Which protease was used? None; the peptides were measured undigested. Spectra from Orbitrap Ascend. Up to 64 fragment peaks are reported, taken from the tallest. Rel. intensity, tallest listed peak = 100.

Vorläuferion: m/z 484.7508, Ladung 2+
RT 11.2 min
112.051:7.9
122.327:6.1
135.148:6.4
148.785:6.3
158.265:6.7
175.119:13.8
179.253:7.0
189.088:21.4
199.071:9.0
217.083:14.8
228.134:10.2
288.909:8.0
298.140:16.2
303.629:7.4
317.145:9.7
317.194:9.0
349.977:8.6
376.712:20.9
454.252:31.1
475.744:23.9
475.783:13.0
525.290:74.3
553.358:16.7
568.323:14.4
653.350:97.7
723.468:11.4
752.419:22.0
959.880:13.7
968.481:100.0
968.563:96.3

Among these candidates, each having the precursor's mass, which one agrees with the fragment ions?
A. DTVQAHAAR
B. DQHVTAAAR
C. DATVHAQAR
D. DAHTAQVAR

Option A. b and y ions matched: 8 for A, 2 for B, 2 for C and 1 for D.

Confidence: 99%
What each peak is: 175.119 [y1]; 189.088 [a2]; 199.071 [b2-H2O]; 217.083 [b2]; 228.134 [int VQ]; 298.140 [b3-H2O]; 317.194 [y3]; 376.712 [y7++]; 454.252 [y4]; 475.744 [prec-H2O++]; 525.290 [y5]; 653.350 [y6]; 752.419 [y7]